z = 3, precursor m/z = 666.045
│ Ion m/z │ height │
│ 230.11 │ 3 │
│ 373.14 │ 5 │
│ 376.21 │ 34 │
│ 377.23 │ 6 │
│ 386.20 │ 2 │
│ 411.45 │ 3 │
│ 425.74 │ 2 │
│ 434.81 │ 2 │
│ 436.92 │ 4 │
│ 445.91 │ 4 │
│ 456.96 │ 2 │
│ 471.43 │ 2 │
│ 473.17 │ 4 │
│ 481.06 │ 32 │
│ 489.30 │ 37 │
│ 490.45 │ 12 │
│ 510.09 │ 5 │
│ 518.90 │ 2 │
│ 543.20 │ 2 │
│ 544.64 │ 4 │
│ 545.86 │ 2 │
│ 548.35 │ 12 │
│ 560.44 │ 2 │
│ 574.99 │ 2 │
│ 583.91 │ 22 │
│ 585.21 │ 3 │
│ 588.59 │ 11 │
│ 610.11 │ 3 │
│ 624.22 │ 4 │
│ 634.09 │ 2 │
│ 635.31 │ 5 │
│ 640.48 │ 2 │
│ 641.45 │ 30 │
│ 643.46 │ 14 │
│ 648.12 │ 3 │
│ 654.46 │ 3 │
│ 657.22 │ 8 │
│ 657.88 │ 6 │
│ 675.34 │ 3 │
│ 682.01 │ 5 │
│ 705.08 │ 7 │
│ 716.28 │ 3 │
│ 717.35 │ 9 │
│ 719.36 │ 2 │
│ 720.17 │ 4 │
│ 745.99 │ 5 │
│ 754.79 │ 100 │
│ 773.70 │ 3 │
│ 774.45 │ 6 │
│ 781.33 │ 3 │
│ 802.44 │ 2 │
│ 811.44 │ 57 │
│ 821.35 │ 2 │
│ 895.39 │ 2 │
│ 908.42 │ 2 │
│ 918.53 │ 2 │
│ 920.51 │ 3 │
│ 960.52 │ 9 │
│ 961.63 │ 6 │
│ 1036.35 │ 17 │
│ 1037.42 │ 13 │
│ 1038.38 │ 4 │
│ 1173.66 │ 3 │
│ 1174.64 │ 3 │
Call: [TMT6plex]-QSFQTSQPFQVLK[TMT6plex] [0.99]
Modifications: a TMT 6/10/11-plex tag on the N-terminus and a TMT 6/10/11-plex tag on K13 | Monoisotopic mass: 1995.1195 Da | Share of listed intensity explained: 49% | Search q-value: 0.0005 | From protein: DNA polymerase kappa (POLK, Q9UBT6) | Location: 591-603 | Measured neutral mass: 1995.113 Da
Labelled peaks: y1 (376.21), y1 isotope (377.23), y6^2+ (481.06), y2 (489.30), y2 isotope (490.45), b7^2+ (518.90), y8^2+ (588.59), b11^2+ (754.79), b5 (821.35), b6 (908.42), y6 (960.52), y6 isotope (961.63), b7 (1036.35), b7 isotope (1037.42)

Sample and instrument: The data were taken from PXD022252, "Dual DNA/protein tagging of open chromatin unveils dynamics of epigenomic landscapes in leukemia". The specimen is from Homo sapiens. The sample: material: nuclear lysate; extract: streptavidin enrichment of biotin-tagged chromatin proteins. Proteins were proteolysed with trypsin. For these measurements the instrument was LTQ Orbitrap and fragmentation was done by CID. Low-resolution MS/MS; allow 0.5 m/z on fragment masses.